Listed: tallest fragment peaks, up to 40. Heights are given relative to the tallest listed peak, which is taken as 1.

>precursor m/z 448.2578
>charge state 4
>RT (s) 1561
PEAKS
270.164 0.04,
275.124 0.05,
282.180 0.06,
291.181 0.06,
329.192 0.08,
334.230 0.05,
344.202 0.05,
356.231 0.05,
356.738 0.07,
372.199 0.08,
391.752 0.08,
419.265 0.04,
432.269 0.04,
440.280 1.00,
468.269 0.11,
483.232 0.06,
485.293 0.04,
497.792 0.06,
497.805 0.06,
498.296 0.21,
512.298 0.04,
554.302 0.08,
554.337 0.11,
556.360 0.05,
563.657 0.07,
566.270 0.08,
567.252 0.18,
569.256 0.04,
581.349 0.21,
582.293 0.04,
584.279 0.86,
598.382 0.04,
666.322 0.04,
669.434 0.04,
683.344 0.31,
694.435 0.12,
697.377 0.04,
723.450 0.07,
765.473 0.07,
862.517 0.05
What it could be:
- TNRPDVLDPALLRPGR: 99%
Mods: none
Theoretical neutral mass: 1788.9959 Da
Mass error: +3.5 ppm
Matched intensity: 80%
Cleavages seen: 11 of 15
Peptide ends: one end was not made by the enzyme
Residues whose order the peaks leave open: N2-R3, P4-D5, P14-R16
Fragment annotation: 440.280 -> y8^2, 584.279 -> b5, 683.344 -> b6, 581.349 -> y5-17, 567.252 -> b5-17, 694.435 -> y6-17, 554.337 -> y10^2, 468.269 -> y4-17, 566.270 -> b5-18, 391.752 -> y7^2, 329.192 -> y3, 372.199 -> b3, 563.657 -> y15^3, 765.473 -> y7-17, 497.792 -> y9^2, 483.232 -> internal NRPD, 291.181 -> y5-17^2, 282.180 -> internal PAL, 862.517 -> y8-17, 356.231 -> y6^2, 344.202 -> a3, 485.293 -> y4, 666.322 -> b6-17, 598.382 -> y5

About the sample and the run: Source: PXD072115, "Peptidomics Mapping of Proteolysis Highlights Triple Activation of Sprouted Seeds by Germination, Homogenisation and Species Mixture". Mass spectrometer: timsTOF Pro.